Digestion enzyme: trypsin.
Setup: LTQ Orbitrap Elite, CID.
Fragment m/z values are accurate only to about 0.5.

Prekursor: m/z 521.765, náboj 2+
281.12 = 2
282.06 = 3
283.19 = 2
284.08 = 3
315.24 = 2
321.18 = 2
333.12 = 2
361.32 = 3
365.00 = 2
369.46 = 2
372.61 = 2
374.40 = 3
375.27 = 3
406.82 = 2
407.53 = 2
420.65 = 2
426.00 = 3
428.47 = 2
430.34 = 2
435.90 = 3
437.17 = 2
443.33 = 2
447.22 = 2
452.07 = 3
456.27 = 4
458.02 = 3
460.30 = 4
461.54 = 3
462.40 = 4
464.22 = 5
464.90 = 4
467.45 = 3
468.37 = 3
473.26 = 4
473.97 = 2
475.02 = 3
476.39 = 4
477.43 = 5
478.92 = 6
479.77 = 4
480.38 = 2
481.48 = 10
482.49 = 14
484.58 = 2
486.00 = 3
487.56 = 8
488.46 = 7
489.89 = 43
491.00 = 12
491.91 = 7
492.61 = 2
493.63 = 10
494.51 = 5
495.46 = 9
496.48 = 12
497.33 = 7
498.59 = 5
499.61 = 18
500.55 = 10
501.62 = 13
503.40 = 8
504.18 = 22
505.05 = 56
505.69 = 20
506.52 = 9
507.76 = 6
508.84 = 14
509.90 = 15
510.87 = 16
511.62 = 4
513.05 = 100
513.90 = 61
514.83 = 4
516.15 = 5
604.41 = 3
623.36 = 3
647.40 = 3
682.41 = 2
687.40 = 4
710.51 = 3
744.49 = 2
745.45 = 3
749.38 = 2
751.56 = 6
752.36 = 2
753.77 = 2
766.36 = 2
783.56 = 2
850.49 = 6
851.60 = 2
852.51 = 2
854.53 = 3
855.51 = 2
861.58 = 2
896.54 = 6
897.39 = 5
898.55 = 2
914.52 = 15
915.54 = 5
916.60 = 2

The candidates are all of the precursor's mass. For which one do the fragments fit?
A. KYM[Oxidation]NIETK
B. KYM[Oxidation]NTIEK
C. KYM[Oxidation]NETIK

C
A count of matched b and y ions gives 6 for A, 6 for B and 9 for C.

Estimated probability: 98%
Annotation: 361.32 (y3) | 489.89 (y4) | 604.41 (y5) | 914.52 (y7) | 682.41 (b5) | 513.05 (prec-H2O(2+)) | 491.00 (y4 13C) | 915.54 (y7 13C)